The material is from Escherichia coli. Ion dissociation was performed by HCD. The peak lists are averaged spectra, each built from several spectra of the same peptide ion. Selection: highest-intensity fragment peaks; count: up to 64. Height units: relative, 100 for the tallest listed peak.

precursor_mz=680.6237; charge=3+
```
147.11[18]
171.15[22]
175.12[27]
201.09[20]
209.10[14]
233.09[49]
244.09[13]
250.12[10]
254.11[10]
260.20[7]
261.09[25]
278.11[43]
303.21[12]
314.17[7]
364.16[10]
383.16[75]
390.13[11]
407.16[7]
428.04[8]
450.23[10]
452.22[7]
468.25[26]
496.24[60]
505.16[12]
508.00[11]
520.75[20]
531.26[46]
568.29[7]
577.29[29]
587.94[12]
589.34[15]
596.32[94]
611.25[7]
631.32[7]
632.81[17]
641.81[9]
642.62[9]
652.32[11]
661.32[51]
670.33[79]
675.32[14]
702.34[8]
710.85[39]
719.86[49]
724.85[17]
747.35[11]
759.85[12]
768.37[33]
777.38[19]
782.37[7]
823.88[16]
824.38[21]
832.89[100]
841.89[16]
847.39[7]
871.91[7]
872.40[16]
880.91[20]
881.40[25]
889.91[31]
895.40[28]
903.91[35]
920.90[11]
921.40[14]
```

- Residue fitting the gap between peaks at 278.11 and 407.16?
  Between the peaks lies a gap of 129.05, matching glutamate (E), for which the residue mass is 129.04.

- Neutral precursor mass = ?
  (m/z − 1.00728) × 3 = 2038.849 Da.

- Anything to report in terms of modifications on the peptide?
  Yes. Modification list: phosphorylation on T11.

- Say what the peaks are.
  175.12 → y1
531.26 → y5
278.11 → b2
407.16 → b3
568.29 → y10-98^2+
632.81 → y11-98^2+
661.32 → y12-98^2+
710.85 → y13-98^2+
768.37 → y14-98^2+
832.89 → y15-98^2+
889.91 → y16-98^2+
261.09 → b2-17
390.13 → b3-17
505.16 → b4-17
250.12 → a2

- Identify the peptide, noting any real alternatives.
  YNEDVGELHRT(ph)DANGNR
Conf.: 99%

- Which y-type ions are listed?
  y1 and y5.